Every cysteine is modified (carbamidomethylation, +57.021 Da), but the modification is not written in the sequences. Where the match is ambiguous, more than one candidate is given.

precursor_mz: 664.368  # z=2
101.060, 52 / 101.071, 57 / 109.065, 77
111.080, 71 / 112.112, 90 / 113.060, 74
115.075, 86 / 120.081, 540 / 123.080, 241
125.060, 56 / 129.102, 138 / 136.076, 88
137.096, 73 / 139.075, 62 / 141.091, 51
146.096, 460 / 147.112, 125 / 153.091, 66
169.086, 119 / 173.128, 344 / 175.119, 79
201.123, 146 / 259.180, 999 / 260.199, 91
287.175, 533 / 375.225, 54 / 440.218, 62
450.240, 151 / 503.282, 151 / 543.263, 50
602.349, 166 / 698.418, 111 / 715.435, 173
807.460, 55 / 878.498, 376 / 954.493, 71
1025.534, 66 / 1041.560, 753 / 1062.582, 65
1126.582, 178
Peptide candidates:
#1 [Delta:H(2)C(2)]-IFYYLVQDLK (85%)
Modified residues: an acetaldehyde adduct on the N-terminus
Calculated monoisotopic mass: 1326.7224 Da
Intensity explained: 63%
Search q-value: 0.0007
Interpreted peaks: 101.071: immonium Q, 112.112: a1, 120.081: immonium F, 129.102: y1-H2O, 136.076: immonium Y, 147.112: y1, 259.180: a2, 260.199: y2, 287.175: b2, 375.225: y3, 440.218: internal-YYL, 450.240: b3, 503.282: y4, 602.349: y5, 715.435: y6, 878.498: y7, 1041.560: y8

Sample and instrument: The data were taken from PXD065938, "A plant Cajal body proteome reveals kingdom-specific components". The sample was obtained from Nicotiana benthamiana. Sample conditions: material: leaf nuclear fractions and isolated Cajal bodies; extract: fluorescence-activated sorted nuclei and particles, crosslink reversed; method: label-free, Orbitrap Exploris 480, top20 HCD; pooled peak list. Peptides were produced with trypsin as the protease. Charge deconvolution was applied to those fragments whose charge was readable.